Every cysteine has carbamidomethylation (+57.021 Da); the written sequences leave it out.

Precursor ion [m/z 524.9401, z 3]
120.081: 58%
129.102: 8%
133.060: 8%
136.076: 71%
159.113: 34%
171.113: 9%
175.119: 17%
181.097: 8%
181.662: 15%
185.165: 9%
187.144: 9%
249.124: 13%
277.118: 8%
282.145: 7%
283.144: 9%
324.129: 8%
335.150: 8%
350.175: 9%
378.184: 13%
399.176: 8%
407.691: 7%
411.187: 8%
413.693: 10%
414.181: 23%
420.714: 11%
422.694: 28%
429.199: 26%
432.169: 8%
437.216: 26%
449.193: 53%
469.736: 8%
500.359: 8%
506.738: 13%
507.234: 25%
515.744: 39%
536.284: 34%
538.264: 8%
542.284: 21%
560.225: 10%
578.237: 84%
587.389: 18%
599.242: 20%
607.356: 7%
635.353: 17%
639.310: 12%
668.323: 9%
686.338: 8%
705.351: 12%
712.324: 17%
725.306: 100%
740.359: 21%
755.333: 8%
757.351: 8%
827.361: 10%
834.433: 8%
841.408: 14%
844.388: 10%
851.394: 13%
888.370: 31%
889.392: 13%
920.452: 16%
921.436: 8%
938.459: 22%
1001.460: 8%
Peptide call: HADIVVPTTTSFER
Confidence in the match: secure
Molecular formula: C69H109N19O23
Precursor error: +2.6 ppm
Backbone bonds with an ion: 9 of 13
Protein match: Probable biotin sulfoxide reductase BisC (BDS reductase) (BSO reductase) (bisC, O06817)
Species: Mycobacterium tuberculosis
Observed mass: 1571.798 Da
Order taken from the database: H1-D3, S11-E13
Peaks accounted for: imm(F) (120.08), y1 (175.12), b3 (324.13), b4 (437.22), y8(2+) (469.74), b5 (536.28), y4 (538.26), a6 (607.36), b6 (635.35), y5 (639.31), y6 (740.36), y7 (841.41), y8-H2O (920.45), y8-NH3 (921.44), y8 (938.46)
Likely interfering peptide: GSPTTELYFENCR (3+), giving y2 (335.15), y3 (449.19), y4 (578.24), b7 (686.34), y5 (725.31), y6 (888.37)

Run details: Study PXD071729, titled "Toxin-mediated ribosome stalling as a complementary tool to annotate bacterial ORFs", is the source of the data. Sample species: Mycobacterium tuberculosis H37Rv. Digested with trypsin. The mass spectrometer used for acquisition was Orbitrap Eclipse.